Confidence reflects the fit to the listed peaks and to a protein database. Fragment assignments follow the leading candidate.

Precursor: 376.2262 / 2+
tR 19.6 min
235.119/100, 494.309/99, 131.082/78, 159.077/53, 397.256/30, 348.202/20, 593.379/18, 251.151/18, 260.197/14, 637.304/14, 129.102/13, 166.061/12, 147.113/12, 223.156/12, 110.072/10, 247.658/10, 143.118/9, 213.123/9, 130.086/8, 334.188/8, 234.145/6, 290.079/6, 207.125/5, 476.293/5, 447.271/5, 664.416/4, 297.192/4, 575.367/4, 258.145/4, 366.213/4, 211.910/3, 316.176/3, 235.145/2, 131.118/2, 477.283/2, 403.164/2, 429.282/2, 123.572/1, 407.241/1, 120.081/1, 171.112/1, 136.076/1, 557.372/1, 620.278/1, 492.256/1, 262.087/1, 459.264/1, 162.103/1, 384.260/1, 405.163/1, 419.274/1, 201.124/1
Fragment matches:
y1: 147.113
y2: 260.197
y3: 397.256
y4: 494.309
y4++: 247.658
y5: 593.379
y5++: 297.192
y6: 664.416
b2: 159.077
b3: 258.145
b5: 492.256
y1-H2O: 129.102
y1-NH3: 130.086
y4-NH3: 477.283
a2: 131.082
internal AV-CO: 143.118
internal AV: 171.112
internal PH-CO: 207.125
internal HI-CO: 223.156
internal PH: 235.119
internal HI: 251.151
internal VPH: 334.188
internal PHI: 348.202
internal VPHI: 447.271
imm(H): 110.072
Proposed peptide: SAVPHIK
Estimated confidence: high
PTMs: none | Formula: C34H58N10O9 | Share of listed intensity explained: 86% | Cleavages seen: 6 of 6 | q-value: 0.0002 | Protein: (R)-2-hydroxyisocaproyl-CoA dehydratase beta subunit (hadC, Q5U923) | Protein's organism: Clostridioides difficile | Order not shown by the fragments: none

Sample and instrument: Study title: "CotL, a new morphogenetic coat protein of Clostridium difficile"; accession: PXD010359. Source species: Clostridioides difficile 630. Conditions of this sample: strain: 630; material: spores; extract: total spore proteins, urea 8 M. Proteolysis: trypsin. Which instrument and fragmentation? Q Exactive HF and HCD.